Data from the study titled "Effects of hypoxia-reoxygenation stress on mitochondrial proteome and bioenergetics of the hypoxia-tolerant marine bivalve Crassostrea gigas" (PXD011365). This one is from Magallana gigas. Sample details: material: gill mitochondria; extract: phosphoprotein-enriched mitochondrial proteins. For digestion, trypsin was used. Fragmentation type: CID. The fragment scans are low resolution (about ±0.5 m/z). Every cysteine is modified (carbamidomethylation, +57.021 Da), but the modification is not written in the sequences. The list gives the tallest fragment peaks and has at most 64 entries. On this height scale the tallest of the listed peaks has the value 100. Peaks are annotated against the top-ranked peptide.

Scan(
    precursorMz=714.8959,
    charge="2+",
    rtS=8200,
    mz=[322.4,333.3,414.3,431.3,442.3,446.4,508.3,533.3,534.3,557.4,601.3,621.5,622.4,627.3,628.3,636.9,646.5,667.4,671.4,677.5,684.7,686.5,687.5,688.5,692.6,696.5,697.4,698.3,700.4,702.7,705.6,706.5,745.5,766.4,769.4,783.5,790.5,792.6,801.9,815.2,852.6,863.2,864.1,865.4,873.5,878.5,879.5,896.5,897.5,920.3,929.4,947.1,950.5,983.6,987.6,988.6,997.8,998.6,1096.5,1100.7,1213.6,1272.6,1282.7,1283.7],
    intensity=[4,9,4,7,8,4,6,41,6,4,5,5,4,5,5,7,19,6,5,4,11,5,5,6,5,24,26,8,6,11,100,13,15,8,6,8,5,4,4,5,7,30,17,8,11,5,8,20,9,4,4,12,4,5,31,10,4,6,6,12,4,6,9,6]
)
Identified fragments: y2 +WK 333.3; y3 +L 446.4; y4 +S 533.3; y5 +I 646.5; y6 +V 745.5; y7 +Q 873.5; y8 +N 987.6; y9 +I 1100.7; y11 +GD 1272.6; y11 2+ 636.9; y12 2+ +V 686.5; b5 442.3; b8 +NQV 783.5; b9 +I 896.5; b10 +S 983.6; b11 +L 1096.5; b12 +W 1282.7; b7-NH3 667.4; b8-NH3 766.4; b9-H2O 878.5; b9-NH3 879.5; a5 414.3; prec-H2O 2+ 705.6; y4 isotope 534.3; b9 isotope 897.5; y8 isotope 988.6; b12 isotope 1283.7
Interpretation: GVGDINQVISLWK
Posterior probability: 99%
Modifications: none | Theoretical neutral mass: 1427.7773 Da | Intensity explained: 56% | Cleavages seen: 11 of 12 | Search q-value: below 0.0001